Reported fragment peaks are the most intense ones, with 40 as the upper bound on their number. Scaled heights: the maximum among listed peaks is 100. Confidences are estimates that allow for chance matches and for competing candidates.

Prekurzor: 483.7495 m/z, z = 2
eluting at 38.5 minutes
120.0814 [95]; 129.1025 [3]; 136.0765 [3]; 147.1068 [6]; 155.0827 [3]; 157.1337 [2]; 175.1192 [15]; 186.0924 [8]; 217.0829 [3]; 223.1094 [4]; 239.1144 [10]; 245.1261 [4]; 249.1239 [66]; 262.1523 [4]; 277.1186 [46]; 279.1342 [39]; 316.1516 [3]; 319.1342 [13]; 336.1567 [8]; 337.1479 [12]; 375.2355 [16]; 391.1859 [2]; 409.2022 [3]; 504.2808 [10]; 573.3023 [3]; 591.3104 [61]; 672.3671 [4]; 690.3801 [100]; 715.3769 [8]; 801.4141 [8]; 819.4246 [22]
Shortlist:
1. FEVSEISR (99%)
Mods: none | Chemical formula: C42H67N11O15 | Theoretical neutral mass: 965.4818 Da | Error: +2.7 ppm | Protein match: D-erythrulose-4-phosphate isomerase (eryI, Q9ZB26) | Protein positions: 26-33 | Species: Brucella abortus | Measured neutral mass: 965.484 Da | Order not shown by the fragments: none
Fragment matches:
120.0814 [95] [imm(F)]; 129.1025 [3] [?]; 136.0765 [3] [?]; 147.1068 [6] [?]; 155.0827 [3] [?]; 157.1337 [2] [?]; 175.1192 [15] [y1]; 186.0924 [8] [?]; 217.0829 [3] [int SE]; 223.1094 [4] [?]; 239.1144 [10] [?]; 245.1261 [4] [y2-NH3]; 249.1239 [66] [a2]; 262.1523 [4] [y2]; 277.1186 [46] [b2]; 279.1342 [39] [?]; 316.1516 [3] [int EVS]; 319.1342 [13] [?]; 336.1567 [8] [?]; 337.1479 [12] [?]; 375.2355 [16] [y3]; 391.1859 [2] [?]; 409.2022 [3] [?]; 504.2808 [10] [y4]; 573.3023 [3] [y5-H2O]; 591.3104 [61] [y5]; 672.3671 [4] [y6-H2O]; 690.3801 [100] [y6]; 715.3769 [8] [?]; 801.4141 [8] [y7-H2O]; 819.4246 [22] [y7]

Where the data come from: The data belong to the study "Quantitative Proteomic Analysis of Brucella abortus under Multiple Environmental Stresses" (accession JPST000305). Source species: Brucella abortus. Sample conditions: strain: 104-M; material: cells. Digestion enzyme: trypsin. MS used: Q Exactive.